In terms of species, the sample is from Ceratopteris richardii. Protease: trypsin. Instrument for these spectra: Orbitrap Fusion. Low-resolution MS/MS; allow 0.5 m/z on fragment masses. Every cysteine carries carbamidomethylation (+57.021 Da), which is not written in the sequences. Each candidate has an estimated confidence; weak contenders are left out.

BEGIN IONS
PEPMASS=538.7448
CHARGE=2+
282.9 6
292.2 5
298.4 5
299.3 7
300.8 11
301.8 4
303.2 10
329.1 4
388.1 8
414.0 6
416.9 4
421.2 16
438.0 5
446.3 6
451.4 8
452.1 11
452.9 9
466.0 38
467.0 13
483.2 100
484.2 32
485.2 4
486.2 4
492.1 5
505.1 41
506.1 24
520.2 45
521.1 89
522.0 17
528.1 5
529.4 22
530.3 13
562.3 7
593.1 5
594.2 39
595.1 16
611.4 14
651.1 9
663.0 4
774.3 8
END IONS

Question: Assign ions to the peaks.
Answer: 329.1 y3 +PGR | 483.2 y5 +PG | 611.4 y6 +Q | 774.3 y7 +Y | 452.1 y8++ +E | 303.2 b2 +[+42.0106]-ME | 466.0 b3 +Y | 594.2 b4 +Q | 438.0 a3 | 467.0 b3 isotope | 484.2 y5 isotope | 595.1 b4 isotope

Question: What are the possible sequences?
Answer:
* [+42.0106]-MEYQPGPGR 0.99

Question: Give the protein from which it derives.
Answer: alanine--glyoxylate transaminase (KP509_12G065300, A0A8T2TPJ6), residues 1 to 9 (other genes whose proteins hold it: 1).